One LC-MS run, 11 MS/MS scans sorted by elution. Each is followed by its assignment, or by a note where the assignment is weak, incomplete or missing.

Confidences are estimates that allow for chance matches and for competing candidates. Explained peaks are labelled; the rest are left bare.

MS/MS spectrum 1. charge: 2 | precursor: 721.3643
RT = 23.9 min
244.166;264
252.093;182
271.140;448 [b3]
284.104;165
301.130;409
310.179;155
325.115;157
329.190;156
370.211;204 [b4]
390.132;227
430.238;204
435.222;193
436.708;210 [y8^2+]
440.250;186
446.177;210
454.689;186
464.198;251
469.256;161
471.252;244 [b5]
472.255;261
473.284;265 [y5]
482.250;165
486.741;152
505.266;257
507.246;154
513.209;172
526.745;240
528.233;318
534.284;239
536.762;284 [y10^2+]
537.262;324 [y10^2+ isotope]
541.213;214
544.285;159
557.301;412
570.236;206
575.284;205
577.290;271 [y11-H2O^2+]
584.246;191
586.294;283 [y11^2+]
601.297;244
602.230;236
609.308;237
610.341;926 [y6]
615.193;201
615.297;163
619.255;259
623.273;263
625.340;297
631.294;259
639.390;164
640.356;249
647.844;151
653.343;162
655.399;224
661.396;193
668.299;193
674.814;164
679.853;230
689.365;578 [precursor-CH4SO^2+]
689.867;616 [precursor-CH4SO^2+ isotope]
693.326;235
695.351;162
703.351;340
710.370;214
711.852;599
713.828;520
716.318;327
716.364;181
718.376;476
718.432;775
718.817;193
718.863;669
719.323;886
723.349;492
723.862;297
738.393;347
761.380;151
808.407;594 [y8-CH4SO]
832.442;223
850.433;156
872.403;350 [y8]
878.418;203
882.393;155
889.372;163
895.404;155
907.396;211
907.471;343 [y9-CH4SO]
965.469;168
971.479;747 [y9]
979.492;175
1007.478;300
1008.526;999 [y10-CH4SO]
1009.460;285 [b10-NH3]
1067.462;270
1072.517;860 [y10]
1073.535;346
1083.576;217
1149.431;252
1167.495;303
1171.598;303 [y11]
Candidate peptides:
1. GNVVTVM[Oxidation]DHGAGLR, probability 90%
Calculated mass: 1440.7143 Da
Backbone bonds with an ion: 6 of 13

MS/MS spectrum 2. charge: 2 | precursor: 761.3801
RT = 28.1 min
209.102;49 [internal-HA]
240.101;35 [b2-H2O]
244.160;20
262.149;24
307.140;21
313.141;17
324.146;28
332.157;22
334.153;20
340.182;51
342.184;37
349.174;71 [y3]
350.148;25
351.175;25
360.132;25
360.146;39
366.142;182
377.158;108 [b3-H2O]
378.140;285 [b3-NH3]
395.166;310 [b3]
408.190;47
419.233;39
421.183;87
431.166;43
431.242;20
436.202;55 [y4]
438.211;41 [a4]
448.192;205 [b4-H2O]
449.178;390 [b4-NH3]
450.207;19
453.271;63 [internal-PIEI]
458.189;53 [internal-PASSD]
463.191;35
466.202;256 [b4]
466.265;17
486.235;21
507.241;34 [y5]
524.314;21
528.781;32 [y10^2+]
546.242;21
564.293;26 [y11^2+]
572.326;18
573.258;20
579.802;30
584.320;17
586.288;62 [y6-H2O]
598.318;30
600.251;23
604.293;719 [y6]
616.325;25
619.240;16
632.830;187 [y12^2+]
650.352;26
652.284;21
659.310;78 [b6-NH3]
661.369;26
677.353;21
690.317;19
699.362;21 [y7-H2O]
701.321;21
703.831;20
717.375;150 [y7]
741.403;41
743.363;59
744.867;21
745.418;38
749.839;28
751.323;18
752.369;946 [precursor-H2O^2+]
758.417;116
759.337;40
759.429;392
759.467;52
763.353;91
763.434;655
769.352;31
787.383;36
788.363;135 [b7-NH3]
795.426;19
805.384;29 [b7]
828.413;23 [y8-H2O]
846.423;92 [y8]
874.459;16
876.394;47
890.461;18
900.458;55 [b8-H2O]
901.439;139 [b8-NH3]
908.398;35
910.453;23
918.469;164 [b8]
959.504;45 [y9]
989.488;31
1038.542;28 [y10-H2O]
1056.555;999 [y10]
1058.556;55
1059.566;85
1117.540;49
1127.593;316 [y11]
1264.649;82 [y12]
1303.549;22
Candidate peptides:
1. QEHAPIEIPASSDK, probability 99%
Calculated mass: 1520.7471 Da
Backbone bonds with an ion: 10 of 13

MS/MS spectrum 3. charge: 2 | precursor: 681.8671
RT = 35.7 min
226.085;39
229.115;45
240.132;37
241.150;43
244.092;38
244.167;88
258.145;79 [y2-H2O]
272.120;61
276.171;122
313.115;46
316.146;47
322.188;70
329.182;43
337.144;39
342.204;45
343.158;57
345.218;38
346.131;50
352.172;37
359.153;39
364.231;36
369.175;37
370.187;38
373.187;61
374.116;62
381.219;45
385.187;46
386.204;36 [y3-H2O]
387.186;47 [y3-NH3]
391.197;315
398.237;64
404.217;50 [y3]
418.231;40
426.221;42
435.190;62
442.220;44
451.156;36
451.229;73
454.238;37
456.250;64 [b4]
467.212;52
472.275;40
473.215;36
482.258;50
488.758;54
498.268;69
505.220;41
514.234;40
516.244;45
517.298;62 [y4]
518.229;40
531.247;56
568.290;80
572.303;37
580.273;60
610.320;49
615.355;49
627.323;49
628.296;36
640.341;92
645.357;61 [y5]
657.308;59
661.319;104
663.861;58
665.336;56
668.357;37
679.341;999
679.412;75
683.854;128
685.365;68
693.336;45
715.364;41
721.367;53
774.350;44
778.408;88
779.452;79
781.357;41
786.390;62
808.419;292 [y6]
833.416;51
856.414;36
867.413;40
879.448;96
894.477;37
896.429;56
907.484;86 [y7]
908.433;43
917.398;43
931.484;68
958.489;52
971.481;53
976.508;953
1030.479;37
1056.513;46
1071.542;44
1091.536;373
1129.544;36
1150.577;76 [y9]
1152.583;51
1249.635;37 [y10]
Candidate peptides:
1. IVDQVYQLQEK, probability 90%
Calculated mass: 1361.7191 Da
Backbone bonds with an ion: 7 of 10

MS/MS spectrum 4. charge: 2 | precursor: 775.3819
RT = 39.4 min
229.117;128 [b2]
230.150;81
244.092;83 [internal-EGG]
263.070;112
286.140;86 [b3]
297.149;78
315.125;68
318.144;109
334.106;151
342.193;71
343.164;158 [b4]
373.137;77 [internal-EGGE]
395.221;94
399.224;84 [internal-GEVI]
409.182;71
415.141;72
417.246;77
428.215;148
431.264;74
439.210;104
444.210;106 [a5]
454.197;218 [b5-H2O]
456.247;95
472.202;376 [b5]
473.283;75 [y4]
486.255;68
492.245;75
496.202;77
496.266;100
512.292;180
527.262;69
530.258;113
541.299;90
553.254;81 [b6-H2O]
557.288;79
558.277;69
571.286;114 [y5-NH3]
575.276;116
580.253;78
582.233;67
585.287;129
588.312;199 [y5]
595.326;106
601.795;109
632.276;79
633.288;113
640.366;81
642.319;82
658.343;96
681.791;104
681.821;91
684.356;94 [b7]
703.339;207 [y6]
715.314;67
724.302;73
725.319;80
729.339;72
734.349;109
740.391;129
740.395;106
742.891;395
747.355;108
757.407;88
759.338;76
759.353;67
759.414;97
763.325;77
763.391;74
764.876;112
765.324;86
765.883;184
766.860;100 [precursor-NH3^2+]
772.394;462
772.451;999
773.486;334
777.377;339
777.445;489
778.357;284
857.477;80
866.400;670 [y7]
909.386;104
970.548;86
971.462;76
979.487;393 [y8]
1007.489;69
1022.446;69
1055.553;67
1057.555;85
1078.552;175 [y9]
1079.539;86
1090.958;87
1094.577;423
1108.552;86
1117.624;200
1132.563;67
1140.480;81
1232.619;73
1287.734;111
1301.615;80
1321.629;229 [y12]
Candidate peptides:
1. VEGGEVIYDDQGLR, probability 99%
Calculated mass: 1548.7420 Da
Backbone bonds with an ion: 9 of 13
Probably co-isolated: DM[Oxidation]AVFINEELKPK, 2+, precursor 775.40. Ions: b2 263.07, b3 334.11, y7 857.48, y9 1117.62, y11 1287.73

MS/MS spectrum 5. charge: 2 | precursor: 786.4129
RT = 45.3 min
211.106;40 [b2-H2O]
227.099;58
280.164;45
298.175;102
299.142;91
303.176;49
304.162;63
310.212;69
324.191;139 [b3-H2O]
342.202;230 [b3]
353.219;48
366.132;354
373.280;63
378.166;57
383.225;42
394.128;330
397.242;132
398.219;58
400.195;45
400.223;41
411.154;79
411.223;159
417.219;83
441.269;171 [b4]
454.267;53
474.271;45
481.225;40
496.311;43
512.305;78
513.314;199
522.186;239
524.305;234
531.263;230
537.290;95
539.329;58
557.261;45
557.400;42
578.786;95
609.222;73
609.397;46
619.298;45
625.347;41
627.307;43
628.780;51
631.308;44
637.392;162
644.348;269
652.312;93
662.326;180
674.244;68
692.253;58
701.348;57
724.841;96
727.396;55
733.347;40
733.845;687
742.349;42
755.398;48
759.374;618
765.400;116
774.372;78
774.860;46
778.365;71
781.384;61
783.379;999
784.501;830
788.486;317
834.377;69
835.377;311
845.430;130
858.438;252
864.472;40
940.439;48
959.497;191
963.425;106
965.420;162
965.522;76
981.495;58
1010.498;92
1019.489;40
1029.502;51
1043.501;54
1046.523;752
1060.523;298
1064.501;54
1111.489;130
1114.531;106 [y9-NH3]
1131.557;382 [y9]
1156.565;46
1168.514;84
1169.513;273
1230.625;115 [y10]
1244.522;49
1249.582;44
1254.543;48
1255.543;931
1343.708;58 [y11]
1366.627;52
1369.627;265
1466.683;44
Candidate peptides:
1. EVIVPSYDFHPIR, probability 60%

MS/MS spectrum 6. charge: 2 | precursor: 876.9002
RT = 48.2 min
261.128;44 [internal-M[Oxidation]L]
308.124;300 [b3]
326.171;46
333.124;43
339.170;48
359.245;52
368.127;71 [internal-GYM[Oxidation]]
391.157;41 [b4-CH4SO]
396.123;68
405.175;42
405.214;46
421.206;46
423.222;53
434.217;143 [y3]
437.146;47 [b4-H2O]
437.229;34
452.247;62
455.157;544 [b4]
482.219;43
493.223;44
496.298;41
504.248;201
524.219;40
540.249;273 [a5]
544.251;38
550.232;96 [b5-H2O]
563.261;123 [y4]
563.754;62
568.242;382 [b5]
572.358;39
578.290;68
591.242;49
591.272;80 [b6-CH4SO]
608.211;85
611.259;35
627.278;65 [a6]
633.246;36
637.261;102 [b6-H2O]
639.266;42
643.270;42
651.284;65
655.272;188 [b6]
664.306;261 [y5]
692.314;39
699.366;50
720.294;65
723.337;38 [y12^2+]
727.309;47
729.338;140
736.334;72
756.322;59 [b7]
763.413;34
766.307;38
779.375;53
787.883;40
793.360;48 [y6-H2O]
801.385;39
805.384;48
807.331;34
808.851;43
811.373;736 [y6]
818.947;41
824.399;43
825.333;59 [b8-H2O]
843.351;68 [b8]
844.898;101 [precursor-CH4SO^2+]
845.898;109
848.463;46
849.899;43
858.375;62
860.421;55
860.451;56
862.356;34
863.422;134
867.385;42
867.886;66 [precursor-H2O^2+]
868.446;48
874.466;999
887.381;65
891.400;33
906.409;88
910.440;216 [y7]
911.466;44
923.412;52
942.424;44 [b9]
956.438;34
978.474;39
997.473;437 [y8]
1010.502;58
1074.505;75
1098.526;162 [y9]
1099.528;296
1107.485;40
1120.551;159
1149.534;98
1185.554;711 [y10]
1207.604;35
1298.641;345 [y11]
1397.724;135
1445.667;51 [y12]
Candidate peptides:
1. SGYM[Oxidation]LSTSVFTEC[Carbamidomethyl]VR, probability 99%
Calculated mass: 1751.7859 Da
Backbone bonds with an ion: 10 of 14

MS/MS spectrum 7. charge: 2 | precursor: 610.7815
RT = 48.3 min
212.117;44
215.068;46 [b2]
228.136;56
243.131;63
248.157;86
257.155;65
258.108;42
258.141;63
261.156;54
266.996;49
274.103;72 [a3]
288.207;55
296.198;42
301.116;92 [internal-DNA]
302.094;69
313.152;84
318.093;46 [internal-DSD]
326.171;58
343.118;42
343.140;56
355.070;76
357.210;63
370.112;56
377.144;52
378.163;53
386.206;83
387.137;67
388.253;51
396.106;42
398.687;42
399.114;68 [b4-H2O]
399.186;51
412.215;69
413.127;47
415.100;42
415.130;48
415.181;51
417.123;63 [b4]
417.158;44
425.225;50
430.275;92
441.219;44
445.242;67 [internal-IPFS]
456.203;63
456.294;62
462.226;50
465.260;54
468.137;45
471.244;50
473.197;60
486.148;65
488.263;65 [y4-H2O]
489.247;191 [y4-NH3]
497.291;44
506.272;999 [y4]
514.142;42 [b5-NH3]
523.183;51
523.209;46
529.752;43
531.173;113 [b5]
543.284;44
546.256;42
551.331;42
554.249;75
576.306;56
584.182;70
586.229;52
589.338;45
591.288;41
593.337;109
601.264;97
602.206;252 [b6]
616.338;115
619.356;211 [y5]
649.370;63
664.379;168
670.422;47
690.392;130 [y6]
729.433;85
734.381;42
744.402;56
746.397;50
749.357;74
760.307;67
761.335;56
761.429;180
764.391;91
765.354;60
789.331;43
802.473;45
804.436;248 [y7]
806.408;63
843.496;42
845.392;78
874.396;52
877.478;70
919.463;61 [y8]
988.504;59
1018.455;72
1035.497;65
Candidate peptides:
1. [Acetyl]-GDSDNAIPFSR, probability 99%
Calculated mass: 1219.5469 Da
Backbone bonds with an ion: 6 of 10

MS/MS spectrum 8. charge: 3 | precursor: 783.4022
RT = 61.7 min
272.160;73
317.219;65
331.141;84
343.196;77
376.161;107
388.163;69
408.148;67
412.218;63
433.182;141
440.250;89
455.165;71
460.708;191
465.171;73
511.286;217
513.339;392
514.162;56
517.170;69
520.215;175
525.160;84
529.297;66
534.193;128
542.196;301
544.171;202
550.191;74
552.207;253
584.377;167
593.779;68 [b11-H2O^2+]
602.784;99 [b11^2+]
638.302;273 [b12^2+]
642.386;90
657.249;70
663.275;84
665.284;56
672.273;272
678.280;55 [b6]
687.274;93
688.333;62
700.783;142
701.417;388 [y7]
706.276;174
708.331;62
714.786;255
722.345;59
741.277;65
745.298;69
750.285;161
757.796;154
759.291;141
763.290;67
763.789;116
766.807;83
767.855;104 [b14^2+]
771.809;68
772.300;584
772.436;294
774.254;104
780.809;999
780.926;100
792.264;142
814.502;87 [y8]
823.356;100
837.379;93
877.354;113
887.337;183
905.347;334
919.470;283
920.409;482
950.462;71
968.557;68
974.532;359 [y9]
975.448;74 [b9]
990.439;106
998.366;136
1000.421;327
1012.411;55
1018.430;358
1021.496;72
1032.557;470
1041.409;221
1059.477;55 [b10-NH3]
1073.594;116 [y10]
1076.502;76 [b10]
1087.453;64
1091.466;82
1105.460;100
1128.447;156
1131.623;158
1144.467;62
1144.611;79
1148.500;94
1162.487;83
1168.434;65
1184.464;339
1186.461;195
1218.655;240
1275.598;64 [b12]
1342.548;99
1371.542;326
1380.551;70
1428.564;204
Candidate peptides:
1. DSGFDRPSLTQAVC[Carbamidomethyl]IPSILSGK, probability 90%
Calculated mass: 2347.1842 Da
Backbone bonds with an ion: 8 of 21

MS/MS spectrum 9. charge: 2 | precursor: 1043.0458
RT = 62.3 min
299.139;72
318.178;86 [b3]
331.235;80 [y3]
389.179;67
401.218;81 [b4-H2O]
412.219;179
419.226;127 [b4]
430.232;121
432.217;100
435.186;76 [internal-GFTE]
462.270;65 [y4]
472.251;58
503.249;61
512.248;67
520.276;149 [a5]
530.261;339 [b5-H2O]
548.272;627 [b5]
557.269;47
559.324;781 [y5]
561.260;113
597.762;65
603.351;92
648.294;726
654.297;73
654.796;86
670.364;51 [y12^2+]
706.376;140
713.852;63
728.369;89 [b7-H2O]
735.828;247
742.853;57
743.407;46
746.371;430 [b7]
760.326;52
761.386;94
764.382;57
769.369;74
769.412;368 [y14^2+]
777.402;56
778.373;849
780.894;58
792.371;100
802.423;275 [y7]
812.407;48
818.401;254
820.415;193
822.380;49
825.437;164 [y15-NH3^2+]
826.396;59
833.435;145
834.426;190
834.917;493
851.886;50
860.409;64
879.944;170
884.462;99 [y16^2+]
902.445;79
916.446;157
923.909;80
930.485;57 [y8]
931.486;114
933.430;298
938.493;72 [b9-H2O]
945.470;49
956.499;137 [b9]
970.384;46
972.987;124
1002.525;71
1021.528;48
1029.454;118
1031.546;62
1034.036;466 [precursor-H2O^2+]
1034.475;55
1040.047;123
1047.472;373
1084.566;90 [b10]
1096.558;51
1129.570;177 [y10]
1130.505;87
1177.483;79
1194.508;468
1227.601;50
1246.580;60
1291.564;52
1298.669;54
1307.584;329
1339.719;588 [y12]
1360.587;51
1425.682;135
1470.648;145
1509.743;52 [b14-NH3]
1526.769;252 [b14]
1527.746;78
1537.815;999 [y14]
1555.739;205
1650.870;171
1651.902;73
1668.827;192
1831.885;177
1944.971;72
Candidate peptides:
1. LGFTEPTPIQAQGWPMALK, probability 99%
Calculated mass: 2084.0765 Da
Backbone bonds with an ion: 11 of 18

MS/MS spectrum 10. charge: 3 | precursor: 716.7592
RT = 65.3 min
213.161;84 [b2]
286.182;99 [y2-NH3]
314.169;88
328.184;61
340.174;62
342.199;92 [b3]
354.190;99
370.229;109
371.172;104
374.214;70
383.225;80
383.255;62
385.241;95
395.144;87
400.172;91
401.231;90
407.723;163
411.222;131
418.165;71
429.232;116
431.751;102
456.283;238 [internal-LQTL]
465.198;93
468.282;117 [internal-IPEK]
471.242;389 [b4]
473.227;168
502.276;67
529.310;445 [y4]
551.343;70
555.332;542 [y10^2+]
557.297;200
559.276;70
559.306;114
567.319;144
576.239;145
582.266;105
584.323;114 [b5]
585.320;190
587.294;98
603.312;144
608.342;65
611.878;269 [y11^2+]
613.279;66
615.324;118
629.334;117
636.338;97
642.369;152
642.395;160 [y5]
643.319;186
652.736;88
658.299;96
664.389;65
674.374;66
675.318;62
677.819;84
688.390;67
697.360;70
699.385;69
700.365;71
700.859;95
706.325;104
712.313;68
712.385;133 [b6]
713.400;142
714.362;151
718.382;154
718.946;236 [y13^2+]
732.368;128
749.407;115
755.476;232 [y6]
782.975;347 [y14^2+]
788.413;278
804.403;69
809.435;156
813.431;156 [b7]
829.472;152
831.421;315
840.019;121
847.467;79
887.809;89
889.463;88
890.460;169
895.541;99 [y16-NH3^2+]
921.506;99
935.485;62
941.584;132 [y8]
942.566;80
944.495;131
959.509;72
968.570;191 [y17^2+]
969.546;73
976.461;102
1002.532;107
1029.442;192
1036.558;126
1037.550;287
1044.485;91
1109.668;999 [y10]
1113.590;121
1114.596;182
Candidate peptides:
1. VLEELQTLLPASVIIPEKR, probability 99%
Calculated mass: 2147.2566 Da
Backbone bonds with an ion: 12 of 18

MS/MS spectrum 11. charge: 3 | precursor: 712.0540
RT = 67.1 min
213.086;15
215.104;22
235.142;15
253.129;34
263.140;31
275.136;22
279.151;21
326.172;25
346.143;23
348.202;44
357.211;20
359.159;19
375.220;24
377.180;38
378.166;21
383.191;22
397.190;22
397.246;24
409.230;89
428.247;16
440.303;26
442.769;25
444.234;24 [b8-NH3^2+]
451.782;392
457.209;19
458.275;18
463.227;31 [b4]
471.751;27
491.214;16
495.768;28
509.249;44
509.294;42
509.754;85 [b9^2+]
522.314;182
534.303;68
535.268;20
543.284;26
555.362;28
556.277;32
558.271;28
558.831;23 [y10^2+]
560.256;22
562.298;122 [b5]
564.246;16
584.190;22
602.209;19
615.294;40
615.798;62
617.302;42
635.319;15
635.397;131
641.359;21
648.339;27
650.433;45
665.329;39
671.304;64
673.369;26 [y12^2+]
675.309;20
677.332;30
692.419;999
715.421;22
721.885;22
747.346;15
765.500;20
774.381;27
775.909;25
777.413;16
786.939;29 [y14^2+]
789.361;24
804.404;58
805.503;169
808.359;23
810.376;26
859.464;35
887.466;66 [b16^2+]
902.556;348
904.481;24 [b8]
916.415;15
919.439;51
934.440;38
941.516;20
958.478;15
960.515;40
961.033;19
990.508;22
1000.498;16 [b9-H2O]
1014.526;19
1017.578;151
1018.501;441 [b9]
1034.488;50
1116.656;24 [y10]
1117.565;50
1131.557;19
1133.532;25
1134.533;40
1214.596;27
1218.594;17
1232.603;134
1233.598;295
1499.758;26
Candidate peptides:
1. DAYIVVKDNAKMISQPTLK, probability 60%

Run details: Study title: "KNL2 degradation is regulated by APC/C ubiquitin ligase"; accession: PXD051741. Biological source: Arabidopsis thaliana. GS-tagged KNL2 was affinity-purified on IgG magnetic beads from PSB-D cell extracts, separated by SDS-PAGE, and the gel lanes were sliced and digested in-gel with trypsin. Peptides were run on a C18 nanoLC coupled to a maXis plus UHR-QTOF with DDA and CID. Conditions of this sample: extract: IgG bead affinity purification, in-gel tryptic digest. enzyme=trypsin. The mass spectrometer was maXis.